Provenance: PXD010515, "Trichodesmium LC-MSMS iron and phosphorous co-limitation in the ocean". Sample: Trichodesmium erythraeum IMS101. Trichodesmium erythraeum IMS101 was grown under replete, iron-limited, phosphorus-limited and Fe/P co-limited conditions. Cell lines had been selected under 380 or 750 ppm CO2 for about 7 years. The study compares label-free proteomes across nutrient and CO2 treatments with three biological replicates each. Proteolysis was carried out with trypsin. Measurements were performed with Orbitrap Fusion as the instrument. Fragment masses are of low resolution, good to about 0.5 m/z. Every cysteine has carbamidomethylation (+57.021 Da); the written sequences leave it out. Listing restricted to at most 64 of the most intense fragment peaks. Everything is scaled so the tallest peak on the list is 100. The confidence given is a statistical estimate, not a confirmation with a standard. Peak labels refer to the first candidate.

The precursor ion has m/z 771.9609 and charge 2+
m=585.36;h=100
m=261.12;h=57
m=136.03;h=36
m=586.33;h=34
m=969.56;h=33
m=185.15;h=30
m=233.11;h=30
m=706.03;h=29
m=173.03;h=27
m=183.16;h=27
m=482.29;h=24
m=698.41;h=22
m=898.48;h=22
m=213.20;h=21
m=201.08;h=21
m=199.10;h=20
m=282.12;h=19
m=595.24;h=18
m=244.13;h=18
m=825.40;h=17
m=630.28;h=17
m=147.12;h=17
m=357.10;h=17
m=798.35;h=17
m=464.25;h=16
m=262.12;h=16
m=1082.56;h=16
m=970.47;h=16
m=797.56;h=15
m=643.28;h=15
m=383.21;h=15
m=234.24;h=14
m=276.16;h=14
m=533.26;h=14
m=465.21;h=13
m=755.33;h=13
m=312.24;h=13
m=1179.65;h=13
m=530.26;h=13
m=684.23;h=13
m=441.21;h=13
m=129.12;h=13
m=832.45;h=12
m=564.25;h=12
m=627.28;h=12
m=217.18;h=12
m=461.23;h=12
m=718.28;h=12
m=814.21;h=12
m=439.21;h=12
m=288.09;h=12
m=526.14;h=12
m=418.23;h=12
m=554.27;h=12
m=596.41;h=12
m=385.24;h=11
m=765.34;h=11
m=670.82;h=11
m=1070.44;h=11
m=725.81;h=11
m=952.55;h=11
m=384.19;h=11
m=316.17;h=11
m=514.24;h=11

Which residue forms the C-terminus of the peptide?
K = lysine.

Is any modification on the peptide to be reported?
No.

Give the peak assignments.
147.12 [y1]; 276.16 [y2]; 585.36 [y5]; 698.41 [y6]; 797.56 [y7]; 898.48 [y8]; 969.56 [y9]; 1082.56 [y10]; 1179.65 [y11]; 201.08 [b2]; 461.23 [b4]; 129.12 [y1-H2O]; 952.55 [y9-NH3]; 183.16 [b2-H2O]; 627.28 [b6-H2O]; 173.03 [a2]; 136.03 [imm. Y]; 586.33 [y5 13C]; 970.47 [y9 13C]

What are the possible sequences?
{"SLYPLATVIPIVEK": 0.99}

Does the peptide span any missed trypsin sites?
Count: 0.

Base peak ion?
The peak at m/z 585.36 belongs to y5, i.e. the last 5 residues (PIVEK), charge 1+.

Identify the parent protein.
Nitroreductase domain-containing protein (Tery_2359, Q112J5), residues 100 to 113.

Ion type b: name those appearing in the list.
b2 and b4.